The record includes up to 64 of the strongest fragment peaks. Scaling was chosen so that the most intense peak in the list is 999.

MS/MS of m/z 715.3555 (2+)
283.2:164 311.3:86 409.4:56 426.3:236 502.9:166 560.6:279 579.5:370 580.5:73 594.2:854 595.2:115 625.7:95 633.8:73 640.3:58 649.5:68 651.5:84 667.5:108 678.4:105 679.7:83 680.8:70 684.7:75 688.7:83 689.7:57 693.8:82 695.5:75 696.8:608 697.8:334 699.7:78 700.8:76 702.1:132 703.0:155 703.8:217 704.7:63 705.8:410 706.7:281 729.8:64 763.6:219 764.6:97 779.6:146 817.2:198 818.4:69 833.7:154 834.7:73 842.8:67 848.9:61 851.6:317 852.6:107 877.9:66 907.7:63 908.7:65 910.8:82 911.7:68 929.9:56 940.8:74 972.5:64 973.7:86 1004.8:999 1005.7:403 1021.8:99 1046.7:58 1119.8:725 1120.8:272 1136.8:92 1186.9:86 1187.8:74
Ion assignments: [(409.4, "y3 +DFK"), (579.5, "y5 +GL"), (678.4, "y6 +V"), (779.6, "y7 +T"), (907.7, "y8 +Q"), (1004.8, "y9 +P"), (502.9, "y9++"), (1119.8, "y10 +D"), (560.6, "y10++"), (311.3, "b2 +YF"), (426.3, "b3 +D"), (651.5, "b5 +PQ"), (851.6, "b7 +TV"), (908.7, "b8 +G"), (1021.8, "b9 +L"), (1136.8, "b10 +D"), (283.2, "a2"), (580.5, "y5 13C"), (852.6, "b7 13C"), (1005.7, "y9 13C"), (1120.8, "y10 13C")]
Top candidate: YFDPQTVGLDFK [99%]
Elemental formula: C68H96N14O20; Calculated mass: 1428.6925 Da; Precursor error: +2.7 ppm; Share of listed intensity explained: 45%; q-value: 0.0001; Order not fixed by the main ion series: Y1-F2, F11-K12

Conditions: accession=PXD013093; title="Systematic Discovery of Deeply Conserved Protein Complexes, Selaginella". organism=Selaginella moellendorffii. The sample: run type: fraction series; material: green tissue; extract: native protein extract, size exclusion chromatography; fraction: SEC fraction 20. enzyme=trypsin. The mass spectrometer was Orbitrap Fusion Lumos. The fragment scans are low resolution (about ±0.5 m/z).